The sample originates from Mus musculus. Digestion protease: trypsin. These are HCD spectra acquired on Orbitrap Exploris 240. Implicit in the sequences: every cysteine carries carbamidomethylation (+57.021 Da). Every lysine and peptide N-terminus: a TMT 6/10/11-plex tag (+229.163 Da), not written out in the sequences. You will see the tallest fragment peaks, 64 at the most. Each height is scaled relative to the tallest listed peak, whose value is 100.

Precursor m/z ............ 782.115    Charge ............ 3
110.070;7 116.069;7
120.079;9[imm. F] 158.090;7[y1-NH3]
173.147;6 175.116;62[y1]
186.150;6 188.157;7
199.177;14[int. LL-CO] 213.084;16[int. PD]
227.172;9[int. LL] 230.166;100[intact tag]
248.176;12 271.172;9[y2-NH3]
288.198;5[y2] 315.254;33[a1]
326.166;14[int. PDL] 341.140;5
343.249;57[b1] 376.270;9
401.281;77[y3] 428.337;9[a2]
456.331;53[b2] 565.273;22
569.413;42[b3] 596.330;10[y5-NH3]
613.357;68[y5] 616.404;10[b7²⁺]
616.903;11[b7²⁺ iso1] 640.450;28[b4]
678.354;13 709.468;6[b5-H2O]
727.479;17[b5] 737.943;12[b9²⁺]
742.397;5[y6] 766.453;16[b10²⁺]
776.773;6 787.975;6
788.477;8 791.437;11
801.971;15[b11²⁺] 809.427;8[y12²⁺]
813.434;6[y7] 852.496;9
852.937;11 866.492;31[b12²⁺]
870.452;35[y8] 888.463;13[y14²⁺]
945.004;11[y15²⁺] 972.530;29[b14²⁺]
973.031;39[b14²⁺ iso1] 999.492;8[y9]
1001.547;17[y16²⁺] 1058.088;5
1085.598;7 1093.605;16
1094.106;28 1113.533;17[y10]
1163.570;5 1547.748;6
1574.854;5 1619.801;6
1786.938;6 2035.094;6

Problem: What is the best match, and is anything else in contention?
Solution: LLLASFKNEGAEPDLIR
Confidence in the match: secure, 99%

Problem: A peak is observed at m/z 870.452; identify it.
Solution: The peak at m/z 870.452 is the ion y8, which here means the last 8 residues (GAEPDLIR), charge 1+.

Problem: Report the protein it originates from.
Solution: Syntaxin-8 (Stx8, O88983), residues 92 to 108.

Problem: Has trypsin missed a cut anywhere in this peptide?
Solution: Missed cleavages: 1; C-terminal to K7.

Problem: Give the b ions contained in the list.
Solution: b1, b2, b3, b4, b5, b7, b9, b10, b11, b12 and b14.